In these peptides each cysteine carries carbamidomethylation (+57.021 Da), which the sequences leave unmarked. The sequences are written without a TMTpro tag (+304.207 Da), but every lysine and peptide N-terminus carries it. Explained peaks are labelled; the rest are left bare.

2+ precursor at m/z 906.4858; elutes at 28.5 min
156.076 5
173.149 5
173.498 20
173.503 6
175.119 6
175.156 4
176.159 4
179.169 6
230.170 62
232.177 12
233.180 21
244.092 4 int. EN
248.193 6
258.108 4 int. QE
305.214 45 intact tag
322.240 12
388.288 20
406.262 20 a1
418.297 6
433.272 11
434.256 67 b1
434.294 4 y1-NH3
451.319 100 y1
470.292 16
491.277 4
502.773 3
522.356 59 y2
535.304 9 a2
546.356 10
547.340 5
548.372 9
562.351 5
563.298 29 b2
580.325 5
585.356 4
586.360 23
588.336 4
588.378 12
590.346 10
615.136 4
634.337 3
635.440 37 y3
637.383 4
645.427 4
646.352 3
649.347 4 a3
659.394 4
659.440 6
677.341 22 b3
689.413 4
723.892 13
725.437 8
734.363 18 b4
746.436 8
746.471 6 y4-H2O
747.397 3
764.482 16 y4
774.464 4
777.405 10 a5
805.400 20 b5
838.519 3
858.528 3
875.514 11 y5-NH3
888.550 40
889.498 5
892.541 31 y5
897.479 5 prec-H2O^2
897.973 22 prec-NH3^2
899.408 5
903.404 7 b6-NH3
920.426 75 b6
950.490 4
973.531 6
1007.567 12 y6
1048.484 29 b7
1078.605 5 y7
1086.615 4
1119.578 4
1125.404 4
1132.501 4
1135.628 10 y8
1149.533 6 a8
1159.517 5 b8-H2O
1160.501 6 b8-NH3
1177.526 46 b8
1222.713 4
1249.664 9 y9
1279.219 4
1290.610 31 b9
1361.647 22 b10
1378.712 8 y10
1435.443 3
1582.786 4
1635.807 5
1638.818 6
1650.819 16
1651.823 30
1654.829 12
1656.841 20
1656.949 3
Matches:
  EENGADQELAK - secure
Chemical formula: C64[13C]14H128N16[15N]4O28; Calculated mass: 1810.9558 Da; Explained intensity: 59%; Cleavages seen: 10 of 10; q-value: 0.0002
Probable co-eluting peptide: EGVVGPELHHK/2 at m/z 905.52, with b2 491.277, y2 588.378, b3 590.346, b4 689.413, y3 725.437, b5 746.436, y4 838.519

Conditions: Taxon: Rattus norvegicus. Experimental condition: material: whole brain. For digestion, trypsin was used. Instrument: Orbitrap Fusion; fragmentation: HCD.